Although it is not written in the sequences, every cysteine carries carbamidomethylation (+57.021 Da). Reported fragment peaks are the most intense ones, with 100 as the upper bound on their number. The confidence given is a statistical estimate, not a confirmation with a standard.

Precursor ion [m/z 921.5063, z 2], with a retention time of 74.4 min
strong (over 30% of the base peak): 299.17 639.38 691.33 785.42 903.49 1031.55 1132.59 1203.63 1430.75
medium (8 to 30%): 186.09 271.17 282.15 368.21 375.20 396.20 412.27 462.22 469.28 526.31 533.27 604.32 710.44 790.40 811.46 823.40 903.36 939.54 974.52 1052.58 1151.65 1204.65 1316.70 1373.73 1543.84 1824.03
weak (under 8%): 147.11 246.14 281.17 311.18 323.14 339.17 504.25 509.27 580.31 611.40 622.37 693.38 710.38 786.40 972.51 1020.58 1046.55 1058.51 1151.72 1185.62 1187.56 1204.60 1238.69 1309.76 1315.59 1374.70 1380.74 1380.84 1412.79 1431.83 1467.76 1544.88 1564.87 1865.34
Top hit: NALIGGIATGALVSAASNNK
Reliability: 99%
PTMs: none
Formula: C78H136N24O27
Theoretical neutral mass: 1841.0007 Da
Mass error: -1.4 ppm
Intensity explained: 67%
Cleavages seen: 17 of 19
Residues the ladder does not order: N1-A2
Fragment annotation: 147.11: y1, 186.09: b2, 271.17: a3, 282.15: b3-NH3, 299.17: b3, 375.20: y3, 462.22: y4, 469.28: b5, 509.27: b6-NH3, 533.27: y5, 639.38: b7, 691.33: y7, 693.38: b8-NH3, 790.40: y8, 811.46: b9, 903.49: y9, 939.54: b11, 974.52: y10, 1031.55: y11, 1132.59: y12, 1185.62: y13-H2O, 1203.63: y13, 1238.69: b14, 1309.76: b15, 1316.70: y14, 1373.73: y15, 1430.75: y16, 1543.84: y17

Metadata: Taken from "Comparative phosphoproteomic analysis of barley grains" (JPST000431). Experimental condition: organism: Hordeum vulgare; material: seed embryo; extract: phosphopeptide enrichment (HAMMOC). Enzymatic digestion was performed using trypsin. Instrument for these spectra: TripleTOF 5600.